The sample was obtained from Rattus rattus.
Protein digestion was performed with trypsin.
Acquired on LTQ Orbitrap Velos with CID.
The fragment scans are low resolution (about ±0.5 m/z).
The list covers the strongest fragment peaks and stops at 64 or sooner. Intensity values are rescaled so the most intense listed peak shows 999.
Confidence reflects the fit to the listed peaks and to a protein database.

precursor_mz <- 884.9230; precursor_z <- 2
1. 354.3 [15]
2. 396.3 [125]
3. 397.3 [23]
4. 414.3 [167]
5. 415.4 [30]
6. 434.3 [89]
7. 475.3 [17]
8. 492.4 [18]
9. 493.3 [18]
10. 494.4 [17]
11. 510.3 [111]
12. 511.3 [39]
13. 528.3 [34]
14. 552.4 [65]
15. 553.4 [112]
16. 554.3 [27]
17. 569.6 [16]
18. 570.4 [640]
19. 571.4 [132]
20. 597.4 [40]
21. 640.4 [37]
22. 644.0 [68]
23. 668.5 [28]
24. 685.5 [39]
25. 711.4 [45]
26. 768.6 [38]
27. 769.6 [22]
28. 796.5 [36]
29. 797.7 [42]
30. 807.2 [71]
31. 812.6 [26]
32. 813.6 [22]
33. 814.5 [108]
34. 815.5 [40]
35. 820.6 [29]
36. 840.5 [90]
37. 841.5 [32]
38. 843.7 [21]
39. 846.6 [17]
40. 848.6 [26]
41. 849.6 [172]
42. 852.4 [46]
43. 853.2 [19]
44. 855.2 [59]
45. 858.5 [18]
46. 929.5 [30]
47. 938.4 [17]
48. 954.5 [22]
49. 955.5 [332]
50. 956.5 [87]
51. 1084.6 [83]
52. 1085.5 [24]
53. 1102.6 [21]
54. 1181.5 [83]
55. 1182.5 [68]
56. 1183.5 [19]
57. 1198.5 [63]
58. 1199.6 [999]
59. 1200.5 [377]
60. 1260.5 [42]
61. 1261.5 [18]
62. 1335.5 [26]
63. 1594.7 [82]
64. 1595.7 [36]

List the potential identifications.
[iTRAQ8plex]-EYNEDEDPAARR
Certainty: almost certain

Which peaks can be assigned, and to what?
434.3 (b1); 552.4 (y5-H2O); 553.4 (y5-NH3); 554.3 (y5-NH3 isotope); 570.4 (y5); 571.4 (y5 isotope); 597.4 (b2); 685.5 (y6); 711.4 (b3); 796.5 (y7-H2O); 812.6 (a4); 814.5 (y7); 815.5 (y7 isotope); 840.5 (b4); 841.5 (b4 isotope); 929.5 (y8); 938.4 (b5-NH3); 955.5 (b5); 956.5 (b5 isotope); 1084.6 (b6); 1085.5 (b6 isotope); 1181.5 (b7-H2O); 1199.6 (b7); 1200.5 (b7 isotope); 1335.5 (y11); 1594.7 (b11); 1595.7 (b11 isotope)

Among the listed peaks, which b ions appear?
b1, b2, b3, b4, b5, b6, b7 and b11.

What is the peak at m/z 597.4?
m/z 597.4, ion b2, the first 2 residues (EY), charge 1+.